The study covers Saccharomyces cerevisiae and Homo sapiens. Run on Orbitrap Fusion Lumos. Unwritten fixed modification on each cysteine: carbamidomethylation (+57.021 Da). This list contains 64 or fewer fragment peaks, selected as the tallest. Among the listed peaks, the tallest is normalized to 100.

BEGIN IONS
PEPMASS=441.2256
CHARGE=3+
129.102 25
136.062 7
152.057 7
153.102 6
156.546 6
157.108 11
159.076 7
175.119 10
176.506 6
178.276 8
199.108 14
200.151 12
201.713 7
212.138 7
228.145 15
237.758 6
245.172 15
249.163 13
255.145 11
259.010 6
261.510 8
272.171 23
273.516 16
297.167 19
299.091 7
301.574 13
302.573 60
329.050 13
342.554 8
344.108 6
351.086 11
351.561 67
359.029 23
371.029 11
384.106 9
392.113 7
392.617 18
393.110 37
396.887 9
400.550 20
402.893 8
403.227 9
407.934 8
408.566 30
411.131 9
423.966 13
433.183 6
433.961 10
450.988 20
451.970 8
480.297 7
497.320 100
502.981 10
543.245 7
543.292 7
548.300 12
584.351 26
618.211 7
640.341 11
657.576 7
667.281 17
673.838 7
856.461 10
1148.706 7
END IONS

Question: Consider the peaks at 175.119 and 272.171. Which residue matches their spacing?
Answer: It works out to 97.052, which fits proline (P) (residue mass 97.053).

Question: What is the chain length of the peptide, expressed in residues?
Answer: It contains 12 residues.

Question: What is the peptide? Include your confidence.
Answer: KGS[Phospho]ISNASPKPR [good] / KGSIS[Phospho]NASPKPR [speculative]
The peaks do not settle the modification site.

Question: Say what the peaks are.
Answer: 157.108 y1-H2O, 175.119 y1, 249.163 y4(2+), 255.145 b3-H3PO4, 272.171 y2, 408.566 prec-H3PO4(3+), 480.297 y4-NH3, 497.320 y4, 548.300 y11-H3PO4(2+), 584.351 y5, 640.341 b7-H3PO4, 667.281 b6, 856.461 y8